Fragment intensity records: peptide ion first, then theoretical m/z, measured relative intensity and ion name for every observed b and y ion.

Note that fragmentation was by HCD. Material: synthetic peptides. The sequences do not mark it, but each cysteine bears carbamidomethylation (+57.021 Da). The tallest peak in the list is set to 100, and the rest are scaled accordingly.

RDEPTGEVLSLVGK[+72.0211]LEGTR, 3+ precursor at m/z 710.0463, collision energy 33
> 175.119 15 (y1)
> 272.135 2 (b2)
> 276.167 3 (y2)
> 333.188 22 (y3)
> 388.219 2 (y6++)
> 393.175 8 (b7++)
> 401.178 5 (b3)
> 442.709 13 (b8++)
> 462.231 16 (y4)
> 466.264 3 (y8++)
> 499.251 4 (b9++)
> 542.767 6 (b10++)
> 575.315 21 (y5)
> 599.278 7 (b5)
> 656.300 5 (b6)
> 775.431 15 (y6)
> 785.342 63 (b7)
> 832.452 100 (y7)
> 884.411 48 (b8)
> 931.521 46 (y8)
> 997.495 11 (b9)
> 1044.605 11 (y9)
> 1084.527 15 (b10)
> 1131.637 28 (y10)
> 1197.611 20 (b11)
> 1244.721 6 (y11)
> 1296.679 5 (b12)
> 1353.701 5 (b13)
> 1553.817 1 (b14)

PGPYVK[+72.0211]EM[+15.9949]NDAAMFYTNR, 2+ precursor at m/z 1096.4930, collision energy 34
> 155.081 50 (b2)
> 175.119 42 (y1)
> 252.134 22 (b3)
> 289.162 13 (y2)
> 390.210 26 (y3)
> 415.198 87 (b4)
> 514.266 61 (b5)
> 553.273 37 (y4)
> 700.341 43 (y5)
> 714.382 34 (b6)
> 831.382 36 (y6)
> 843.425 12 (b7)
> 902.419 32 (y7)
> 973.456 100 (y8)
> 1088.483 31 (y9)
> 1202.526 52 (y10)
> 1219.530 12 (b10)
> 1349.561 19 (y11)
> 1478.604 17 (y12)
> 1678.720 33 (y13)
> 1777.788 10 (y14)

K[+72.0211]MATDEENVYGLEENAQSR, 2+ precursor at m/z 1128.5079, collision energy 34
> 175.119 29 (y1)
> 332.164 29 (b2)
> 403.201 42 (b3)
> 461.247 19 (y4)
> 575.290 37 (y5)
> 704.332 38 (y6)
> 833.375 30 (y7)
> 946.459 19 (y8)
> 1003.480 71 (y9)
> 1166.544 100 (y10)
> 1265.612 14 (y11)
> 1379.655 36 (y12)
> 1637.740 19 (y14)

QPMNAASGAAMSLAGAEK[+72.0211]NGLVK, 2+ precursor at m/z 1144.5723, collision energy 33
> 147.113 19 (y1)
> 226.119 17 (b2)
> 246.181 21 (y2)
> 416.287 38 (y4)
> 530.330 44 (y5)
> 730.446 54 (y6)
> 859.488 42 (y7)
> 930.525 20 (y8)
> 987.547 100 (y9)
> 1058.584 93 (y10)
> 1171.668 31 (y11)
> 1258.700 67 (y12)
> 1389.741 47 (y13)
> 1460.778 47 (y14)
> 1531.815 13 (y15)
> 1588.836 31 (y16)
> 1675.868 39 (y17)
> 1746.906 26 (y18)

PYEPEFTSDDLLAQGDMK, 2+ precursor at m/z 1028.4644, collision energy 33
> 147.113 17 (y1)
> 261.123 100 (b2)
> 278.153 27 (y2)
> 390.166 64 (b3)
> 450.202 30 (y4)
> 578.260 16 (y5)
> 616.261 7 (b5)
> 649.297 47 (y6)
> 762.381 19 (y7)
> 875.466 17 (y8)
> 990.492 12 (y9)
> 1105.519 10 (y10)
> 1192.551 14 (y11)
> 1293.599 19 (y12)
> 1440.667 7 (y13)
> 1666.763 16 (y15)

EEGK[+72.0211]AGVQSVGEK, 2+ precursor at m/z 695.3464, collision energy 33
> 147.113 12 (y1)
> 259.092 9 (b2)
> 276.155 7 (y2)
> 316.114 1 (b3)
> 333.177 33 (y3)
> 372.182 4 (b7++)
> 432.245 13 (y4)
> 436.211 1 (b8++)
> 516.230 3 (b4)
> 519.277 28 (y5)
> 537.793 4 (y10++)
> 587.267 2 (b5)
> 647.336 24 (y6)
> 743.357 1 (b7)
> 746.404 10 (y7)
> 803.426 81 (y8)
> 874.463 100 (y9)
> 1074.579 5 (y10)
> 1131.600 21 (y11)

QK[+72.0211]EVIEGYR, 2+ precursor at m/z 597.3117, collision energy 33
> 175.119 80 (y1)
> 338.182 100 (y2)
> 395.204 22 (y3)
> 524.246 20 (y4)
> 637.330 65 (y5)
> 736.399 69 (y6)
> 865.441 49 (y7)

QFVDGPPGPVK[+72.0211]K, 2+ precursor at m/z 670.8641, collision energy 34
> 147.113 100 (y1)
> 276.134 22 (b2)
> 347.229 40 (y2)
> 349.216 7 (y6++)
> 375.203 7 (b3)
> 397.742 22 (y7++)
> 543.350 14 (y4)
> 600.372 14 (y5)
> 644.304 10 (b6)
> 697.424 43 (y6)
> 794.477 51 (y7)
> 851.499 58 (y8)
> 966.525 35 (y9)
> 1065.594 38 (y10)

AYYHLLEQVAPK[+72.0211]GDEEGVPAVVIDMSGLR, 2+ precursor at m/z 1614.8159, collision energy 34
> 175.119 19 (y1)
> 235.108 6 (b2)
> 345.224 4 (y3)
> 398.171 3 (b3)
> 432.257 8 (y4)
> 535.230 90 (b4)
> 563.297 85 (y5)
> 648.314 100 (b5)
> 678.324 13 (y6)
> 761.398 49 (b6)
> 791.408 10 (y7)
> 890.441 44 (b7)
> 1018.499 47 (b8)
> 1117.568 36 (b9)
> 1157.635 43 (y11)
> 1188.605 23 (b10)
> 1256.703 4 (y12)
> 1313.725 11 (y13)
> 1571.810 9 (y15)
> 1743.858 5 (y17)